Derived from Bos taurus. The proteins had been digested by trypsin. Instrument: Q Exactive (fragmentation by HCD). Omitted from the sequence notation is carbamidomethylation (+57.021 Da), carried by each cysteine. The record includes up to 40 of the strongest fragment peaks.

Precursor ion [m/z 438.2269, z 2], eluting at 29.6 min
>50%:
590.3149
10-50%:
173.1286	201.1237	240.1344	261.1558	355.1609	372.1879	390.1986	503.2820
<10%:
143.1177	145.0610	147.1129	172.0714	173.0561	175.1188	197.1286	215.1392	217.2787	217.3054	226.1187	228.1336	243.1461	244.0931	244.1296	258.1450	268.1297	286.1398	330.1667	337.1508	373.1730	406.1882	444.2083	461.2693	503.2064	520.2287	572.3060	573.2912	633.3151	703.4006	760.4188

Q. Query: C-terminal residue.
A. Lysine, K.

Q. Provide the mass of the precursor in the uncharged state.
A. 874.439 Da, calculated as (m/z − 1.00728) × 2.

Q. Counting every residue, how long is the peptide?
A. 8 residues in total.

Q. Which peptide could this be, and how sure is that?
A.
1. DGISIENK (99%)

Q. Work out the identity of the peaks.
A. 590.3149: y5, 261.1558: y2, 372.1879: y3-H2O, 390.1986: y3, 503.2820: y4, 173.1286: int. IS-CO, 201.1237: int. IS, 355.1609: b4-H2O, 173.0561: b2, 258.1450: a3, 286.1398: b3, 703.4006: y6, 244.1296: y2-NH3, 373.1730: b4, 147.1129: y1, 145.0610: a2, 330.1667: int. SIE, 573.2912: y5-NH3, 244.0931: int. EN, 243.1461: y2-H2O, 572.3060: y5-H2O, 760.4188: y7, 444.2083: int. SIEN, 268.1297: b3-H2O

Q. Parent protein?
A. Peptidyl-prolyl cis-trans isomerase FKBP9 (FKBP9, Q2KJC8), residues 262 to 269.